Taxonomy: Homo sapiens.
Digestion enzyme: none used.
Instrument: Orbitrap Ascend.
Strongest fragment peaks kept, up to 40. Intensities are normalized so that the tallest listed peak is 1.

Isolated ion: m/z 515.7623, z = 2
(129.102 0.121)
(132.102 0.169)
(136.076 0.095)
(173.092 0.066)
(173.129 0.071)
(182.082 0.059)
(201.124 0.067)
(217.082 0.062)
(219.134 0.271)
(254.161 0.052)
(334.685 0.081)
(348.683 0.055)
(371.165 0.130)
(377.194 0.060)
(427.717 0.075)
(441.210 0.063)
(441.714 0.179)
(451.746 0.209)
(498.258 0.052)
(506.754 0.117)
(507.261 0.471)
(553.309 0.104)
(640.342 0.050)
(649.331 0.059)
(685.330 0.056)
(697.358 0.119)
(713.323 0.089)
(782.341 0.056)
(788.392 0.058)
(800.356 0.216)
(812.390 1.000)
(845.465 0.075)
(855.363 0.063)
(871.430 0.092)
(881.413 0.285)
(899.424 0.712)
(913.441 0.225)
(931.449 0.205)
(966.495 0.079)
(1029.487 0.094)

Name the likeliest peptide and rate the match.
1. VPRAESGDSL: 0.99

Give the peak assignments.
* 812.390 = b8
* 899.424 = b9
* 881.413 = b9-H2O
* 219.134 = y2
* 913.441 = y9-H2O
* 931.449 = y9
* 132.102 = y1
* 697.358 = b7
* 506.754 = p-H2O²⁺
* 553.309 = b5
* 871.430 = a9
* 201.124 = y2-H2O
* 441.210 = b9-H2O²⁺
* 217.082 = internal ES
* 254.161 = internal PR
* 640.342 = b6

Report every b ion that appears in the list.
b5, b6, b7, b8 and b9.

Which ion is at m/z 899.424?
The peak at m/z 899.424 is b9: the first 9 residues (VPRAESGDS), charge 1+.

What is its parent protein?
Anillin (ANLN, Q9NQW6), residues 653 to 662.